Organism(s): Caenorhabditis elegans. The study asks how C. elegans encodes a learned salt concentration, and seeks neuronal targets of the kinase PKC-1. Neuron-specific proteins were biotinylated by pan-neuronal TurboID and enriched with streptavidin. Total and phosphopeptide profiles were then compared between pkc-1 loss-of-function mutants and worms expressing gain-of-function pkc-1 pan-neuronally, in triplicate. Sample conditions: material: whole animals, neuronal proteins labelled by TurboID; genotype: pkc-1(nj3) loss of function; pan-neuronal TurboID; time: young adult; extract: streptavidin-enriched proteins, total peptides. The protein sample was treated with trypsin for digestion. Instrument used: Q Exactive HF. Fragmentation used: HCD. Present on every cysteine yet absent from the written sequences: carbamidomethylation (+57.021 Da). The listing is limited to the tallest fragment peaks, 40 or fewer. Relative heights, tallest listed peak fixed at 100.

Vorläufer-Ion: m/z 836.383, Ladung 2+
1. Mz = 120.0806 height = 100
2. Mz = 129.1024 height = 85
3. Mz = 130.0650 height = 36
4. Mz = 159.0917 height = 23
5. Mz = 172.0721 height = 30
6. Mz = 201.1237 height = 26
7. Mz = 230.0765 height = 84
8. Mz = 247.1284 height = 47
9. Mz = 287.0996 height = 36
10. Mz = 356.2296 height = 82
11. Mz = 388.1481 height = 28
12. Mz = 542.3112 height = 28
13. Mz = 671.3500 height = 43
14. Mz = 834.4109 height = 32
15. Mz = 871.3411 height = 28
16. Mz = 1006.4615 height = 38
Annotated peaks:
120.0806 Imm-F
230.0765 int ND
356.2296 b3
247.1284 y2
671.3500 b5
1006.4615 b8
287.0996 int GND
834.4109 b6
172.0721 int GN
542.3112 b4
388.1481 int TGND
159.0917 Imm-W
What it could be:
  KNIWEYGDFTGNDI [strong]
PTMs: none; Molecular formula: C76H106N18O25; Matched intensity: 77%; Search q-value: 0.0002; Protein: Staphylococcal nuclease domain-containing protein 1 (tsn-1, Q19328); Location: 901-914; Neutral mass: 1670.751 Da